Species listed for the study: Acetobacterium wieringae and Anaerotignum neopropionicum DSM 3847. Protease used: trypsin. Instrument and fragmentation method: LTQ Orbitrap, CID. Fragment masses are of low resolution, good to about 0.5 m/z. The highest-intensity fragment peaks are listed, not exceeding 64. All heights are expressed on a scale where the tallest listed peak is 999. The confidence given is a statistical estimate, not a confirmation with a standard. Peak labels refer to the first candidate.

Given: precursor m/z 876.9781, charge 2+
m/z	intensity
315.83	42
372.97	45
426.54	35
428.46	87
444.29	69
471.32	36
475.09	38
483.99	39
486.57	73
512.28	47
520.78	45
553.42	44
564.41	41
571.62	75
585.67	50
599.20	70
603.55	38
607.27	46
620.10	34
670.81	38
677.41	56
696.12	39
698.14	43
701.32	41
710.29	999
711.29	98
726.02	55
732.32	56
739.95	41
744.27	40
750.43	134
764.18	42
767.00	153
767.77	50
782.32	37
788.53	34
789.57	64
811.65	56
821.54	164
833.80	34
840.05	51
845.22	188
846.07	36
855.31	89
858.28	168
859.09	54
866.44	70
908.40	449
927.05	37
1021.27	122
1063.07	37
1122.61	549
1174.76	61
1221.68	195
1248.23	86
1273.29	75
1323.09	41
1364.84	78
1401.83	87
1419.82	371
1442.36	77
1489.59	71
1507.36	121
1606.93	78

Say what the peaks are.
mz,ion
710.29,y(13)^2
750.43,y(6)
767.00,y(14)^2
821.54,y(7)
845.22,b(8)
846.07,b(8)+i
908.40,y(8)
1021.27,y(9)
1122.61,y(10)
1221.68,y(11)
1401.83,y(13)-H2O
1419.82,y(13)
1606.93,b(15)

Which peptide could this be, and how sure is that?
{"YGIPTVTISAFEDIVK": "99%"}

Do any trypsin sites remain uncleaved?
Zero.

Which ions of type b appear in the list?
b8 and b15.